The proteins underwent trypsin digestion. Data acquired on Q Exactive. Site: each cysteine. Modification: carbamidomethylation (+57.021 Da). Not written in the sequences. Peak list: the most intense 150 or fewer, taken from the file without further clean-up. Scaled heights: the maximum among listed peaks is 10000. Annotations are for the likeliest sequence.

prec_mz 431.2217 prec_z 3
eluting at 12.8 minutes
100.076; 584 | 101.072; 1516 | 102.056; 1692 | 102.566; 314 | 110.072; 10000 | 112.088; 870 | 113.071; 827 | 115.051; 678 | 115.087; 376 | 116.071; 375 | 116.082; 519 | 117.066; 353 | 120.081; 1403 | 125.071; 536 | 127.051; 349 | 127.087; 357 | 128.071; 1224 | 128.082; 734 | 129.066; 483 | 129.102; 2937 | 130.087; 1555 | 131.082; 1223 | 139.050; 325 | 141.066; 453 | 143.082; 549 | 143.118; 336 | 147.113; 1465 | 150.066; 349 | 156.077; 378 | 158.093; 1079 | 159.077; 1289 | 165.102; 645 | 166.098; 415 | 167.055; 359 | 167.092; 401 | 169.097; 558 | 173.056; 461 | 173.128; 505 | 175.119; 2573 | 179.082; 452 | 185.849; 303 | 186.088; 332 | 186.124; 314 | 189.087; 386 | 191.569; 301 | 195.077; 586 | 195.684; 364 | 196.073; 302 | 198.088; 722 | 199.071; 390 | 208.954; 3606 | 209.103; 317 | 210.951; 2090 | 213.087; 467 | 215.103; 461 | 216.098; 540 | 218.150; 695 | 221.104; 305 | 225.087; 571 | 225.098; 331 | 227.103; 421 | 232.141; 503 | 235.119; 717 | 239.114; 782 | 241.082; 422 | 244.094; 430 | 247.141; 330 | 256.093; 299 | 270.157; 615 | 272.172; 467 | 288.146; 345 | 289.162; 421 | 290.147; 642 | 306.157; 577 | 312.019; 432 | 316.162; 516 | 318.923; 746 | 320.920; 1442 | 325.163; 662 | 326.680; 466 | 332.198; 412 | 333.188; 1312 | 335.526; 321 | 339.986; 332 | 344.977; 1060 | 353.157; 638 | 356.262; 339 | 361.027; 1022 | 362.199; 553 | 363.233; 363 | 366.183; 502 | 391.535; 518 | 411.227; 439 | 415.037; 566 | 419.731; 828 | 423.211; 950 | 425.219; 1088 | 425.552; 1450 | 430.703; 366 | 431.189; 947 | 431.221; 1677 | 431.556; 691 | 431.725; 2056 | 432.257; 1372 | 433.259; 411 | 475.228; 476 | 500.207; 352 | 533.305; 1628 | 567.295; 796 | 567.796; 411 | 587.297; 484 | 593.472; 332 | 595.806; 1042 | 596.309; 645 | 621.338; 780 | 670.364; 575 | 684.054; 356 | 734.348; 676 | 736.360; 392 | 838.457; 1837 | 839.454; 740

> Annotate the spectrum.
175.12 → y1 +R
232.14 → y2 +G
333.19 → y3 +T
533.31 → y5 +TV
670.36 → y6 +H
838.46 → y8 +PA
419.73 → y8^2
567.30 → y11^2 +GTH
595.81 → y12^2 +G
159.08 → b2 +TG
216.10 → b3 +G
158.09 → y1-17
316.16 → y3-17
326.68 → y6-18^2
362.20 → y7-18^2
587.30 → y12-17^2
141.07 → b2-18
198.09 → b3-18
131.08 → a2
425.22 → precursor-18^3
431.22 → precursor^3
306.16 → internal HPA
353.16 → internal GGTH
110.07 → imm. H
112.09 → imm. R-17
425.55 → precursor-18^3 13C
431.56 → precursor^3 13C
567.80 → y11^2 13C
596.31 → y12^2 13C
839.45 → y8 13C

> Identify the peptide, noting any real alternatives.
TGGTHPAHTVTGR, 99%

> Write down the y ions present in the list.
y1, y2, y3, y5, y6, y8, y11 and y12.

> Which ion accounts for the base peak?
The signal at m/z 110.072 is annotated imm. H: the immonium ion of histidine.

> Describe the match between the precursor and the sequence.
The calculated value is m/z 431.2216, and the resulting error is +0.3 ppm.

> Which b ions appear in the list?
b2 and b3.